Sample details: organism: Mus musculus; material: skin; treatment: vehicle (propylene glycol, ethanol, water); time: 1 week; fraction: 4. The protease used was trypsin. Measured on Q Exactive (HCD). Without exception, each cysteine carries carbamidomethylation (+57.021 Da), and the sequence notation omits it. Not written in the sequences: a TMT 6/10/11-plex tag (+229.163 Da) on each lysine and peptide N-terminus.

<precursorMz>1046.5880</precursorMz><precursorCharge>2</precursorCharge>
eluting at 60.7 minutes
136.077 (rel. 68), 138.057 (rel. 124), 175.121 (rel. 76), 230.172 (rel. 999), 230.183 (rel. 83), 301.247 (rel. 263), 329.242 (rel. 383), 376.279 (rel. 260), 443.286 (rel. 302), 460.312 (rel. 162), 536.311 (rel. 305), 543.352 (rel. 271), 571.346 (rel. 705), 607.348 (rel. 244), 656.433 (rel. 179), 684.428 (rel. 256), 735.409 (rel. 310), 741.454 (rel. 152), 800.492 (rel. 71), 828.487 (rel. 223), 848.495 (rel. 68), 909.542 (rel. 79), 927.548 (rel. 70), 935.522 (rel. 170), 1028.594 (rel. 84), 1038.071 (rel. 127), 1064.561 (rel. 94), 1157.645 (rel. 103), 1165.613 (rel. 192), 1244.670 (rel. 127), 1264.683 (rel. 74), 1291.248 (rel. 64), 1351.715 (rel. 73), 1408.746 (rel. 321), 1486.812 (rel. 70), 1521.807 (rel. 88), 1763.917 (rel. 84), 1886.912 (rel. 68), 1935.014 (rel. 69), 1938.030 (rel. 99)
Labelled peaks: 376.28 is y1 +K, 536.31 is y2 +C, 607.35 is y3 +A, 735.41 is y4 +Q, 848.50 is y5 +L, 935.52 is y6 +S, 1064.56 is y7 +E, 1165.61 is y8 +T, 1264.68 is y9 +V, 1351.72 is y10 +S, 1408.75 is y11 +G, 1521.81 is y12 +I, 1763.92 is y14 +NQ, 329.24 is b1 +V, 443.29 is b2 +N, 571.35 is b3 +Q, 684.43 is b4 +I, 741.45 is b5 +G, 828.49 is b6 +S, 927.55 is b7 +V, 1028.59 is b8 +T, 1157.65 is b9 +E, 1244.67 is b10 +S, 909.54 is b7-H2O, 301.25 is a1, 543.35 is a3, 656.43 is a4, 800.49 is a6, 1038.07 is p-NH3 2+, 230.17 is tag ion
Peptide matches:
1. VNQIGSVTESLQACK - 50%
2. VNQIGSVTESIQACK - 50%
The sequence fits with Ile and with Leu.